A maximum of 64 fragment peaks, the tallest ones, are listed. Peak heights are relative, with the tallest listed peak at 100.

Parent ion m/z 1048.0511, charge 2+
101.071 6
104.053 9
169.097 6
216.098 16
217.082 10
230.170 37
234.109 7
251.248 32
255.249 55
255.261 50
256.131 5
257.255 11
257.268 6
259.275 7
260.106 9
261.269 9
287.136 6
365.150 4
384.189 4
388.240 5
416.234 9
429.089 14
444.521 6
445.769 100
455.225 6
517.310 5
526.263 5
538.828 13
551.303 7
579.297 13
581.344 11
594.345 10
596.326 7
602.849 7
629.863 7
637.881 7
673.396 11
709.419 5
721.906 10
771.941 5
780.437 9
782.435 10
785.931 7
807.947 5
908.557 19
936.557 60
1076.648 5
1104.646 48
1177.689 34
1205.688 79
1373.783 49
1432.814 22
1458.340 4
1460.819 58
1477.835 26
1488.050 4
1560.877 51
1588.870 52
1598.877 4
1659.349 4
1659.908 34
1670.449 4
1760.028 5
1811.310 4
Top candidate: (+229.16)-GEYK(+229.16)PATPASQAAMQS (prob. 0.99)
Modified residues: a TMT 6/10/11-plex tag on the N-terminus and a TMT 6/10/11-plex tag on K4 | Chemical formula: C85[13C]8H149N21[15N]2O29S | Calculated monoisotopic mass: 2094.0821 Da | Precursor error: +2.6 ppm | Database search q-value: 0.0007 | Observed mass: 2094.088 Da | Peptide ends: one end was not made by the enzyme | Stretches of unproven order: G1-E2, P5-A6, P8-A9, Q15-S16
Fragment assignments: y2 = 234.109, y3 = 365.150, b2 = 416.234, b3 = 579.297, b4 = 936.557, b6 = 1104.646, b7 = 1205.688, b9 = 1373.783, b10 = 1460.819, b11 = 1588.870, b12 = 1659.908, y2-H2O = 216.098, y2-NH3 = 217.082, b10-H2O²⁺ = 721.906, b11-H2O²⁺ = 785.931, a2 = 388.240, a3 = 551.303, a4 = 908.557, a6 = 1076.648, a10 = 1432.814, a11 = 1560.877, internal PA = 169.097, internal PAS = 256.131, internal MQ = 260.106, internal ASQ = 287.136, internal PASQ = 384.189, internal PASQA = 455.225, internal PASQAA = 526.263, Imm-Q = 101.071, Imm-M = 104.053, whole tag = 230.170

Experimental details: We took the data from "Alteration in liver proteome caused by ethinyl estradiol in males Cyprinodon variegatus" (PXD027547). Origin (species): Cyprinodon variegatus. Recorded for this sample: run type: fraction series; material: liver; sex: male; TMT mix: 5 ethinyl estradiol 100 ng/L pools and 5 solvent control (DMSO) pools; time: 7 days exposure. The digesting enzyme was trypsin. Which instrument? LTQ Orbitrap Elite.